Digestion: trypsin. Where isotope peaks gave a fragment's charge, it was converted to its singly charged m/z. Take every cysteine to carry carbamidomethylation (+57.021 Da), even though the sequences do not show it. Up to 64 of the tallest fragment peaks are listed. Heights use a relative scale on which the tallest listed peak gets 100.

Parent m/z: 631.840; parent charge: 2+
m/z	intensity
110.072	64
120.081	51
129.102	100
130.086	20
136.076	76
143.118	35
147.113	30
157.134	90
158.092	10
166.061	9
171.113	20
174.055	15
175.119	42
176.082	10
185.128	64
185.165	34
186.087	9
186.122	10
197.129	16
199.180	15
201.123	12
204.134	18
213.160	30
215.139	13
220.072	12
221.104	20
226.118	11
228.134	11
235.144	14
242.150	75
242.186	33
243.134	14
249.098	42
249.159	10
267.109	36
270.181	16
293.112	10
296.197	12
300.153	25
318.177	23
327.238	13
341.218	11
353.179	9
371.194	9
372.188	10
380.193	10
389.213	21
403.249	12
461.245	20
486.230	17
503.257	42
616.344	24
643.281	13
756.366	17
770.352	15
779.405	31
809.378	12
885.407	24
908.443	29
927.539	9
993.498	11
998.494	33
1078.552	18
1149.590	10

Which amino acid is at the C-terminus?
K, that is, lysine.

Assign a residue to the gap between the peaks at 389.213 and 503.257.
Measured gap 114.044 versus residue mass 114.043: a match to asparagine (N).

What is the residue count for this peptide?
Its length is 12 residues.

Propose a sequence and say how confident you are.
IAGLEYINANGK (confident)

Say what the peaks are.
129.102 y1-18
130.086 y1-17
136.076 imm. Y
147.113 y1
157.134 a2
185.128 b2
186.122 y2-18
204.134 y2
242.150 b3
300.153 internal GLE
318.177 y3
371.194 internal AGLE
372.188 y4-17
389.213 y4
486.230 y5-17
503.257 y5
616.344 y6
779.405 y7
908.443 y8
1078.552 y10
1149.590 y11

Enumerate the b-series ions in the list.
b2 and b3.

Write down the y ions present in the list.
y1, y2, y3, y4, y5, y6, y7, y8, y10 and y11.

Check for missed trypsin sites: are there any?
No missed cleavages.

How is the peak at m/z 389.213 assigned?
That peak, m/z 389.213, is y4: the last 4 residues (ANGK), charge 1+.